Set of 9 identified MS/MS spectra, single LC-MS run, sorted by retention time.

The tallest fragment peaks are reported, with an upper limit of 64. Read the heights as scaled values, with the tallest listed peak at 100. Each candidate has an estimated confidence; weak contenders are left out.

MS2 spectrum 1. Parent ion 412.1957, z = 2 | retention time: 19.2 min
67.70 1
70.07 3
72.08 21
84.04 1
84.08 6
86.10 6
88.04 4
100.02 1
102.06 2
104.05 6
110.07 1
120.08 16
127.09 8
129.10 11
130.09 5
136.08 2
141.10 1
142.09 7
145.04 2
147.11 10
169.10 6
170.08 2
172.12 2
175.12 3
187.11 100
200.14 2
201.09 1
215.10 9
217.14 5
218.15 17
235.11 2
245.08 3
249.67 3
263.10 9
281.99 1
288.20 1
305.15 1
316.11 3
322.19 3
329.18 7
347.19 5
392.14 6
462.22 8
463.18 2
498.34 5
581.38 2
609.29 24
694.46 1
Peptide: DVFDEAK
Confidence in the match: firm, 99%
Mods: none | Calculated monoisotopic mass: 822.3759 Da | Error: +1.1 ppm | Explained intensity: 79% | Backbone bonds with an ion: 5 of 6
Annotation: 72.08 = V immonium | 84.04 = E-H2O immonium | 84.08 = K-NH3 immonium | 88.04 = a1 | 102.06 = E immonium | 120.08 = F immonium | 129.10 = y1-H2O | 130.09 = y1-NH3 | 147.11 = y1 | 187.11 = a2 | 200.14 = y2-H2O | 201.09 = internal EA | 215.10 = b2 | 218.15 = y2 | 235.11 = internal FD-CO | 245.08 = internal DE | 263.10 = internal FD | 305.15 = y5^2+ | 316.11 = internal DEA | 329.18 = y3-H2O | 347.19 = y3 | 392.14 = internal FDE | 462.22 = y4 | 463.18 = internal FDEA | 609.29 = y5

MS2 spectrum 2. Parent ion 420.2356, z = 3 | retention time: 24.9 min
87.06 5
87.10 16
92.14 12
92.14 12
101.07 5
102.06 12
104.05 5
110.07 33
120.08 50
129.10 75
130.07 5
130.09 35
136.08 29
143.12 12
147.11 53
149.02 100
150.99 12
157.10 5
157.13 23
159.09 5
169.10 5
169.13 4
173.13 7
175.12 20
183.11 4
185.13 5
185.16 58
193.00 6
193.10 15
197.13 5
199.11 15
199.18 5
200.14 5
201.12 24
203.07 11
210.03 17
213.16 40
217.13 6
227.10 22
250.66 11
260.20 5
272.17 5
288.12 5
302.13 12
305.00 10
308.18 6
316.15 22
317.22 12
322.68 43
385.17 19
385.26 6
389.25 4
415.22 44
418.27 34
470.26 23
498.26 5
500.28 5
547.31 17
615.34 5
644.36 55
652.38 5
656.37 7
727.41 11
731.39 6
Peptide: IVSDISPETGLK
Confidence in the match: firm, 99%
Mods: none | Calculated monoisotopic mass: 1257.6816 Da | Error: +2.6 ppm | Explained intensity: 50% | Backbone bonds with an ion: 9 of 11 | Organism: Roseburia intestinalis
Annotation: 102.06 = E immonium | 129.10 = y1-H2O | 130.09 = y1-NH3 | 147.11 = y1 | 185.16 = a2 | 201.12 = y4-NH3^2+ | 213.16 = b2 | 260.20 = y2 | 288.12 = internal ETG | 302.13 = internal VSD | 316.15 = internal SDI | 317.22 = y3 | 322.68 = y6^2+ | 385.17 = internal PETG | 415.22 = b4 | 418.27 = y4 | 498.26 = internal PETGL | 547.31 = y5 | 644.36 = y6 | 731.39 = y7
Likely also present: IAGVDLPR, 2+, precursor 420.75. Ions: 175.12 = y1 | 185.13 = b2 | 272.17 = y2 | 385.26 = y3 | 500.28 = y4 | 656.37 = y6 | 727.41 = y7

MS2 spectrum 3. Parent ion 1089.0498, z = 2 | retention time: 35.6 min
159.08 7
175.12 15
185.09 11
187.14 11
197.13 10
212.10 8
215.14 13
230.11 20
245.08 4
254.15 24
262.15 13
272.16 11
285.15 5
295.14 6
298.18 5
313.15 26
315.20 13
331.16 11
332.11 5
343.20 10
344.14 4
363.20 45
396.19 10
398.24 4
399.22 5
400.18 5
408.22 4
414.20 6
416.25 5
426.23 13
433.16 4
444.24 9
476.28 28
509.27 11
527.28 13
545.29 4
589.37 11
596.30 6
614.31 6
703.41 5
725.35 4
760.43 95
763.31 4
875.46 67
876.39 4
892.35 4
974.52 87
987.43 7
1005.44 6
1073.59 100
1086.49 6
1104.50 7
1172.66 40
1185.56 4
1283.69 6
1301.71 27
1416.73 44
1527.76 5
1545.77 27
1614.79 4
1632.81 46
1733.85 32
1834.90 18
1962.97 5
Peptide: LTGATTSEDEVVVDGNIITSR
Confidence in the match: firm, 99%
Mods: none | Calculated monoisotopic mass: 2176.0859 Da | Error: -0.4 ppm | Explained intensity: 90% | Backbone bonds with an ion: 19 of 20 | Organism: Roseburia intestinalis
Annotation: 159.08 = internal TG | 175.12 = y1 | 187.14 = a2 | 197.13 = b2-H2O | 212.10 = internal TGA-H2O | 215.14 = b2 | 230.11 = internal TGA | 245.08 = internal ED | 254.15 = b3-H2O | 262.15 = y2 | 272.16 = b3 | 285.15 = internal GNI | 315.20 = a4 | 331.16 = internal TGAT | 332.11 = internal SED | 343.20 = b4 | 344.14 = internal DEV | 363.20 = y3 | 398.24 = internal GNII | 400.18 = internal DGNI | 416.25 = a5 | 426.23 = b5-H2O | 433.16 = internal TSED | 444.24 = b5 | 476.28 = y4 | 527.28 = b6-H2O | 545.29 = b6 | 589.37 = y5 | 614.31 = b7-H2O | 703.41 = y6 | 760.43 = y7 | 875.46 = y8 | 876.39 = b9 | 974.52 = y9 | 987.43 = b10-H2O | 1005.44 = b10 | 1073.59 = y10 | 1086.49 = b11-H2O | 1104.50 = b11 | 1172.66 = y11 | 1185.56 = b12-H2O | 1283.69 = y12-H2O | 1301.71 = y12 | 1416.73 = y13 | 1527.76 = y14-H2O | 1545.77 = y14 | 1614.79 = y15-H2O | 1632.81 = y15 | 1733.85 = y16 | 1834.90 = y17 | 1962.97 = y19

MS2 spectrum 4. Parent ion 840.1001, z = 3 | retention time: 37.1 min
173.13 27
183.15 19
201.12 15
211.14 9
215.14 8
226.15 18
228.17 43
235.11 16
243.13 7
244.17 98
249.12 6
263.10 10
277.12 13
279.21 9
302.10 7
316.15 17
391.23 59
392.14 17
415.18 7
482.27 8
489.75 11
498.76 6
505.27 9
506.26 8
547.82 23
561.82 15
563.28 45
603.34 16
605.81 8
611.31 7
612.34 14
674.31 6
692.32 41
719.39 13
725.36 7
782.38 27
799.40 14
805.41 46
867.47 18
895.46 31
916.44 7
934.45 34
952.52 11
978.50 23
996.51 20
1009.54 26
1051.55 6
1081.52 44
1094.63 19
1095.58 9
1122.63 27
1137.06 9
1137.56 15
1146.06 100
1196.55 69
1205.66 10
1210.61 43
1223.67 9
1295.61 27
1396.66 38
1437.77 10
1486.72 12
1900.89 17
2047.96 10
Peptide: VKPIRDENGITVDFEIEGDFPK
Confidence in the match: firm, 99%
Mods: none | Calculated monoisotopic mass: 2517.2751 Da | Error: +1.3 ppm | Explained intensity: 79% | Backbone bonds with an ion: 14 of 21 | Organism: Roseburia intestinalis
Annotation: 173.13 = internal TV-CO | 201.12 = internal TV | 211.14 = b2-NH3 | 215.14 = internal IT | 226.15 = y2-H2O | 228.17 = b2 | 235.11 = internal DF-CO | 243.13 = internal EI | 244.17 = y2 | 249.12 = internal FE-CO | 263.10 = internal DF | 277.12 = internal FE | 302.10 = internal EGD | 316.15 = internal TVD | 391.23 = y3 | 392.14 = internal DFE | 415.18 = internal IEGD | 482.27 = internal PIRD | 505.27 = b9^2+ | 506.26 = y4 | 561.82 = b10^2+ | 563.28 = y5 | 603.34 = b11-H2O^2+ | 611.31 = internal PIRDE | 612.34 = b11^2+ | 674.31 = y6-H2O | 692.32 = y6 | 719.39 = b13^2+ | 725.36 = internal PIRDEN | 805.41 = y7 | 916.44 = y8-H2O | 934.45 = y8 | 952.52 = b8 | 978.50 = b17^2+ | 1009.54 = b9 | 1081.52 = y9 | 1094.63 = a10 | 1122.63 = b10 | 1137.06 = y20-H2O^2+ | 1137.56 = y20-NH3^2+ | 1146.06 = y20^2+ | 1196.55 = y10 | 1205.66 = b11-H2O | 1223.67 = b11 | 1295.61 = y11 | 1396.66 = y12 | 1437.77 = b13

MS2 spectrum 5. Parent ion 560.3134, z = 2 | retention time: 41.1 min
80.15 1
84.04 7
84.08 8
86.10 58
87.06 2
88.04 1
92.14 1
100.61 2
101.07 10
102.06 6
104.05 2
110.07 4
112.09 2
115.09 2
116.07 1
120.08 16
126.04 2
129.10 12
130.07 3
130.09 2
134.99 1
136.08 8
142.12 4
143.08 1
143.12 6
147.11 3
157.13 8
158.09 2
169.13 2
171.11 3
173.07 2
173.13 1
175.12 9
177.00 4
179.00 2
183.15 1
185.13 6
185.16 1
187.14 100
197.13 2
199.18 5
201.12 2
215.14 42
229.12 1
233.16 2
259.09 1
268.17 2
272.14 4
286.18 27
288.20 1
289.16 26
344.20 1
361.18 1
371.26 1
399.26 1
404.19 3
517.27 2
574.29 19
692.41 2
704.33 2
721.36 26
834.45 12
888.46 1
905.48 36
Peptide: TIALFGLDNR
Confidence in the match: firm, 99%
Mods: none | Calculated monoisotopic mass: 1118.6084 Da | Error: +3.4 ppm | Explained intensity: 80% | Backbone bonds with an ion: 8 of 9
Annotation: 86.10 = L/I immonium | 87.06 = N immonium | 88.04 = D immonium | 112.09 = R-NH3 immonium | 120.08 = F immonium | 143.12 = internal GL-CO | 157.13 = internal IA-CO | 158.09 = y1-NH3 | 171.11 = internal GL | 175.12 = y1 | 185.13 = internal IA | 187.14 = a2 | 197.13 = b2-H2O | 201.12 = internal LD-CO | 215.14 = b2 | 229.12 = internal LD | 268.17 = b3-H2O | 272.14 = y2-NH3 | 286.18 = b3 | 289.16 = y2 | 361.18 = y6^2+ | 371.26 = a4 | 399.26 = b4 | 404.19 = y3 | 517.27 = y4 | 574.29 = y5 | 704.33 = y6-NH3 | 721.36 = y6 | 834.45 = y7 | 888.46 = y8-NH3 | 905.48 = y8

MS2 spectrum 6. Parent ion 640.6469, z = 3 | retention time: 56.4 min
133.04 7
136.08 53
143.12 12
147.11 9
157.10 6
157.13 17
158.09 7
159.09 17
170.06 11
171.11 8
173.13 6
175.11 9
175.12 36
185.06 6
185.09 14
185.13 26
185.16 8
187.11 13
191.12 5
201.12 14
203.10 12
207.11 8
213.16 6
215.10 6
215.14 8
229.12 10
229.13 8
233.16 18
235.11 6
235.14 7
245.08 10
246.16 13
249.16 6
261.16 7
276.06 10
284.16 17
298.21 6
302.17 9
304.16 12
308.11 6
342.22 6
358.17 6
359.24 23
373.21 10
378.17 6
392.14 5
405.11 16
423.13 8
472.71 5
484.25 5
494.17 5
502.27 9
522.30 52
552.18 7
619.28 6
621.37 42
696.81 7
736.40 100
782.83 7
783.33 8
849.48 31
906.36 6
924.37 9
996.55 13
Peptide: TTVAFC(+57.02)DEFIDVYLAR
Confidence in the match: firm, 99%
Mods: carbamidomethylation on C6 | Calculated monoisotopic mass: 1918.9135 Da | Error: +2.8 ppm | Explained intensity: 81% | Backbone bonds with an ion: 11 of 15
Annotation: 133.04 = C(cam) immonium | 136.08 = Y immonium | 143.12 = internal VA-CO | 157.13 = internal LA-CO | 158.09 = y1-NH3 | 171.11 = internal VA | 173.13 = internal TV-CO | 175.11 = a2 | 175.12 = y1 | 185.09 = b2-H2O | 185.13 = internal LA | 187.11 = internal DV-CO | 201.12 = internal TV | 203.10 = b2 | 215.10 = internal DV | 229.12 = internal ID | 229.13 = y2-NH3 | 233.16 = internal FI-CO | 245.08 = internal DE | 246.16 = y2 | 261.16 = internal FI | 276.06 = internal C(+57.02)D | 284.16 = b3-H2O | 302.17 = b3 | 308.11 = internal FC(+57.02) | 342.22 = y3-NH3 | 359.24 = y3 | 373.21 = b4 | 378.17 = internal DVY | 392.14 = internal DEF | 405.11 = internal C(+57.02)DE | 423.13 = internal FC(+57.02)D | 494.17 = internal AFC(+57.02)D | 502.27 = b5-H2O | 522.30 = y4 | 552.18 = internal FC(+57.02)DE | 621.37 = y5 | 736.40 = y6 | 849.48 = y7 | 906.36 = b8-H2O | 924.37 = b8 | 996.55 = y8

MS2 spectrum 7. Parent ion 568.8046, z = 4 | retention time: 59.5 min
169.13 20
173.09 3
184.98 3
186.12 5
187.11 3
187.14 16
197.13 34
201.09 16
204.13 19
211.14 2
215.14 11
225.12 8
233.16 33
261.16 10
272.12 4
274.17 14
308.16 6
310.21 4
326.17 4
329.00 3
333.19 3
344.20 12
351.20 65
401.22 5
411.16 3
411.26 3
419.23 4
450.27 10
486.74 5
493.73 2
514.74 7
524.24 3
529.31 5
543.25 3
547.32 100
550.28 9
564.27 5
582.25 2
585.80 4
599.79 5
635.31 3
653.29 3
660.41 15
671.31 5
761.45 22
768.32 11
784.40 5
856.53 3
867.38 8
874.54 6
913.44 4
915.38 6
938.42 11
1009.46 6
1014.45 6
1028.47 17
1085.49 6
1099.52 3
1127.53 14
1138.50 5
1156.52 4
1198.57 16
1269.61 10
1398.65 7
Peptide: LFGESHIEDVAAELTLPVFGK
Confidence in the match: firm, 99%
Mods: none | Calculated monoisotopic mass: 2271.1787 Da | Error: +4.7 ppm | Explained intensity: 80% | Backbone bonds with an ion: 15 of 20 | Organism: Roseburia intestinalis
Annotation: 169.13 = internal PV-CO | 173.09 = internal AE-CO | 186.12 = y2-H2O | 187.11 = y2-NH3 | 187.14 = internal LT-CO | 197.13 = internal PV | 201.09 = internal AE | 204.13 = y2 | 211.14 = internal LP | 215.14 = internal LT | 233.16 = a2 | 261.16 = b2 | 272.12 = internal AAE | 274.17 = y5^2+ | 310.21 = internal LPV | 333.19 = y3-H2O | 344.20 = internal PVF | 351.20 = y3 | 401.22 = internal PVFG | 411.16 = internal GESH | 411.26 = internal TLPV | 450.27 = y4 | 514.74 = b9^2+ | 547.32 = y5 | 564.27 = b10^2+ | 599.79 = b11^2+ | 635.31 = b12^2+ | 660.41 = y6 | 671.31 = b6 | 761.45 = y7 | 784.40 = b7 | 856.53 = y8-H2O | 874.54 = y8 | 913.44 = b8 | 1028.47 = b9 | 1127.53 = b10 | 1198.57 = b11 | 1269.61 = b12 | 1398.65 = b13

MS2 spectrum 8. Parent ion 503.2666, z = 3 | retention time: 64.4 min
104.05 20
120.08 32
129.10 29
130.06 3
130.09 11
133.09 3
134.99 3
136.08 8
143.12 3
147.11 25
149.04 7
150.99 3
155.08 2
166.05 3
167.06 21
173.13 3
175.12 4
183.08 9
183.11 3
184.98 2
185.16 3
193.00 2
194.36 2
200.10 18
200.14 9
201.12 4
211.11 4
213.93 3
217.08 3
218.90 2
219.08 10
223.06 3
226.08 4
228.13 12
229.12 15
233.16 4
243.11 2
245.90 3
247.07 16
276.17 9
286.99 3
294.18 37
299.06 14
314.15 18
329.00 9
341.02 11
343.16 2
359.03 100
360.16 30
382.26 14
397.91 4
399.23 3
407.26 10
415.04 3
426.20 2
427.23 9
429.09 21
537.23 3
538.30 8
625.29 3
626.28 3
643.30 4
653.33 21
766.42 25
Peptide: AQNLDTVLDMIFK
Confidence in the match: firm, 99%
Mods: none | Calculated monoisotopic mass: 1506.7752 Da | Error: +1.8 ppm | Explained intensity: 48% | Backbone bonds with an ion: 10 of 12 | Organism: Roseburia intestinalis
Annotation: 104.05 = M immonium | 120.08 = F immonium | 129.10 = y1-H2O | 130.09 = y1-NH3 | 147.11 = y1 | 183.08 = b2-NH3 | 200.10 = b2 | 276.17 = y2-H2O | 294.18 = y2 | 314.15 = b3 | 343.16 = internal NLD | 360.16 = internal LDM | 399.23 = a4 | 407.26 = y3 | 427.23 = b4 | 538.30 = y4 | 625.29 = b6-H2O | 626.28 = b6-NH3 | 643.30 = b6 | 653.33 = y5 | 766.42 = y6

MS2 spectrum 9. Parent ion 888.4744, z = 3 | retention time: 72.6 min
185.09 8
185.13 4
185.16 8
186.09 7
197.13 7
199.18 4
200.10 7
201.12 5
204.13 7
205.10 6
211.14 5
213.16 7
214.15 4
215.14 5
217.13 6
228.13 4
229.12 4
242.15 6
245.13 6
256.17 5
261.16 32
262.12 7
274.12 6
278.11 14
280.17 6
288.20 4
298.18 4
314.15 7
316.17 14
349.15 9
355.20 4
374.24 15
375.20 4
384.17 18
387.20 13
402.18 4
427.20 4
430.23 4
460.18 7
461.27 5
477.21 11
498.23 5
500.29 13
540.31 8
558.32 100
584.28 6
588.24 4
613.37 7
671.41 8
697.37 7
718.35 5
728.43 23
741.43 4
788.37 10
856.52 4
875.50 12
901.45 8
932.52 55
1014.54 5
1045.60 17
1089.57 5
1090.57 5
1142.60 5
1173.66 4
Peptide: WSQPFAALLGAYNAQIGFGLPSIGGK
Confidence in the match: firm, 99%
Mods: none | Calculated monoisotopic mass: 2662.3908 Da | Error: +4.0 ppm | Explained intensity: 84% | Backbone bonds with an ion: 17 of 25
Annotation: 185.09 = internal PS | 185.13 = internal AL | 186.09 = internal NA | 200.10 = internal AQ | 201.12 = internal SI | 204.13 = y2 | 205.10 = internal GF | 211.14 = internal LP | 214.15 = internal QI-CO | 217.13 = internal PF-CO | 228.13 = internal IGG | 242.15 = internal QI | 245.13 = internal PF | 256.17 = internal AAL | 261.16 = y3 | 262.12 = internal GFG | 274.12 = b2 | 278.11 = internal YN | 280.17 = internal LPS-H2O | 298.18 = internal LPS | 314.15 = internal NAQ | 316.17 = internal PFA | 349.15 = internal AYN | 355.20 = internal GLPS | 374.24 = y4 | 375.20 = internal IGFG | 384.17 = b3-H2O | 387.20 = internal PFAA | 402.18 = b3 | 461.27 = y5 | 477.21 = internal YNAQ | 500.29 = internal PFAAL | 540.31 = y6-H2O | 558.32 = y6 | 613.37 = internal PFAALL | 671.41 = y7 | 728.43 = y8 | 788.37 = b7 | 875.50 = y9 | 901.45 = b8 | 932.52 = y10 | 1014.54 = b9 | 1045.60 = y11 | 1142.60 = b11 | 1173.66 = y12

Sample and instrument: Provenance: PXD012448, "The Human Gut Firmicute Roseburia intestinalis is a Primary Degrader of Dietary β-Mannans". This sample is of Roseburia intestinalis L1-82 origin. The study asks how the gut Firmicute Roseburia intestinalis degrades dietary β-mannans. Cultures grown on YCFA with glucose or acetylated galactoglucomannan (AcGGM) as sole carbon source were compared by label-free proteomics of gel-fractionated proteins. The sample: strain: L1-82; genome: PRJNA30005; medium: YCFA with 0.5% glucose; time: mid-exponential phase. Peptides were produced with trypsin as the protease. Instrument and fragmentation method: Q Exactive, HCD.